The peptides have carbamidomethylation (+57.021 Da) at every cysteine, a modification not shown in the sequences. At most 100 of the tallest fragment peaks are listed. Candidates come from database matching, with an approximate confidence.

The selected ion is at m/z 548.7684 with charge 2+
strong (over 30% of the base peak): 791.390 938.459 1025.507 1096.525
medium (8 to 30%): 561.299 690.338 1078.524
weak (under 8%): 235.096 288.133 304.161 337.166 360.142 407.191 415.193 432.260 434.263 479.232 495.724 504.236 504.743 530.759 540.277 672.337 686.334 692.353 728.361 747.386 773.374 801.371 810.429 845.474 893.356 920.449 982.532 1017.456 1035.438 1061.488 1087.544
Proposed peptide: ASFTEEKER
Chance of being right: 99%
Not ruled out: none found
Bond coverage: 7 of 8
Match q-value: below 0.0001
Taxon: Flavobacterium johnsoniae
Observed mass: 1095.522 Da
Matched peaks:
- 288.133: b3-H2O
- 304.161: y2
- 337.166: y5-NH3^2
- 360.142: TEE internal
- 407.191: b4
- 432.260: y3
- 504.236: y8-H2O^2
- 504.743: y8-NH3^2
- 561.299: y4
- 672.337: y5-H2O
- 690.338: y5
- 773.374: y6-H2O
- 791.390: y6
- 920.449: y7-H2O
- 938.459: y7
- 1025.507: y8
- 1096.525: precursor

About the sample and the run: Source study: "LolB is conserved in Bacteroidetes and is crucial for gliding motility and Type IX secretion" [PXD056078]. Origin (species): Flavobacterium johnsoniae. Protease used: trypsin. Tandem mass spectra were obtained on timsTOF Pro.